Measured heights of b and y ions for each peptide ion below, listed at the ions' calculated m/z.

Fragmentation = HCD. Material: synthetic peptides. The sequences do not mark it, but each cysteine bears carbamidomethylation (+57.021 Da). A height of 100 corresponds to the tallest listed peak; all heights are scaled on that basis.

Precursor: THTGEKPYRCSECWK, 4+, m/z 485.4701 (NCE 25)
147.11 6 y1
239.11 30 b2
327.66 2 b6 2+
340.16 5 b3
397.18 2 b4
429.19 39 y9 3+
471.88 3 y10 3+
482.89 1 b12 3+
493.22 3 y3
513.22 1 y7 2+
526.23 19 b5
533.91 5 y12 3+
536.23 2 b13 3+
567.59 72 y13 3+
594.75 9 y8 2+
598.26 3 b14 3+
613.28 9 y14 3+
622.27 2 y4
643.28 100 y9 2+
654.32 7 b6
707.32 3 y10 2+
800.36 1 y12 2+
803.84 3 b13 2+

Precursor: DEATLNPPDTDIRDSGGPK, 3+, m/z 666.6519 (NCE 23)
245.08 10 b2
316.11 7 b3
415.23 2 y8 2+
417.16 10 b4
523.27 1 y10 2+
530.25 5 b5
629.31 4 y12 2+
644.29 8 b6
677.83 100 y13 2+
734.85 57 y14 2+
791.40 22 y15 2+
841.92 17 y16 2+
877.44 11 y17 2+

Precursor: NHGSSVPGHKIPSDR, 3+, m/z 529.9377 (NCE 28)
175.12 16 y1
252.11 52 b2
309.13 4 b3
426.74 8 y7 2+
437.20 8 b9 2+
474.23 44 y4
501.25 20 b10 2+
503.78 32 y9 2+
557.79 20 b11 2+
582.26 8 b6
587.31 32 y5
640.34 16 y12 2+
668.85 100 y13 2+
707.35 8 b14 2+
715.41 20 y6
736.34 8 b8
1006.54 8 y9

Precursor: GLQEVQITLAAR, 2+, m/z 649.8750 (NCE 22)
171.11 6 b2
175.12 17 y1
246.16 16 y2
299.17 26 b3
317.19 17 y3
428.21 28 b4
430.28 18 y4
527.28 41 b5
531.32 45 y5
564.82 52 y10 2+
644.41 50 y6
655.34 11 b6
768.43 18 b7
772.47 100 y7
869.47 4 b8
871.54 43 y8
982.56 5 b9
1000.58 51 y9
1124.63 5 b11
1128.64 9 y10

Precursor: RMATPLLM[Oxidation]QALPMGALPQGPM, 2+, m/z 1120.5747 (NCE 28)
247.11 12 y2
304.13 10 y3
359.19 1 b3
432.19 2 y4
460.23 5 b4
529.24 100 y5
565.30 3 b10 2+
621.84 1 b11 2+
642.33 10 y6
670.37 3 b6
764.40 2 b14 2+
770.39 2 y8
783.45 4 b7
799.91 5 b15 2+
856.46 4 b16 2+
930.49 3 b8
969.01 1 b18 2+
997.52 4 b19 2+
998.48 22 y10
1058.55 3 b9
1111.56 5 y11
1129.59 4 b10
1242.67 22 b11
1470.76 2 b13
1598.82 3 b15
1711.91 30 b16
1994.04 1 b19

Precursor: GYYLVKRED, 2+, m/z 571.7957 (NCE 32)
221.09 25 b2
323.68 3 y5 2+
380.22 16 y6 2+
384.16 45 b3
419.19 19 y3
461.75 58 y7 2+
497.24 8 b4
505.28 3 b8 2+
543.28 10 y8 2+
547.28 59 y4
646.35 100 y5
759.44 85 y6
922.50 68 y7

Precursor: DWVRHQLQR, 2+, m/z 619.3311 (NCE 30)
175.12 21 y1
561.82 100 y8 2+
681.38 14 y5
1063.54 7 b8

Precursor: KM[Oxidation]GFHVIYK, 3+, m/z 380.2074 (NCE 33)
147.11 73 y1
276.14 2 b2
309.15 39 b5 2+
310.18 100 y2
330.20 20 y5 2+
358.68 15 b6 2+
403.73 7 y6 2+
415.22 4 b7 2+
423.26 33 y3
432.24 15 y7 2+
480.23 9 b4
522.33 23 y4
617.29 46 b5
659.39 11 y5
716.35 10 b6
806.46 3 y6

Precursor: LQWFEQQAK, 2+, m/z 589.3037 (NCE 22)
147.11 3 y1
218.15 3 y2
242.15 94 b2
346.21 3 y3
428.23 12 b3
468.73 10 y7 2+
474.27 5 y4
532.76 12 y8 2+
575.30 3 b4
603.31 11 y5
704.34 1 b5
750.38 25 y6
936.46 100 y7
1031.49 1 b8

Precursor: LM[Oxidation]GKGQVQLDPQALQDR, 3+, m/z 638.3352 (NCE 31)
175.12 7 y1
261.13 7 b2
290.15 3 y2
365.70 5 b7 2+
414.22 54 y7 2+
418.20 7 y3
429.73 11 b8 2+
471.74 3 y8 2+
486.27 3 b9 2+
531.29 11 y4
543.78 10 b10 2+
602.33 25 y5
631.32 7 b6
730.38 22 y6
826.94 6 y15 2+
827.44 100 y7
858.45 7 b8
900.46 3 y16 2+
942.46 18 y8
971.53 1 b9
1055.55 11 y9
1086.56 13 b10
1183.61 3 y10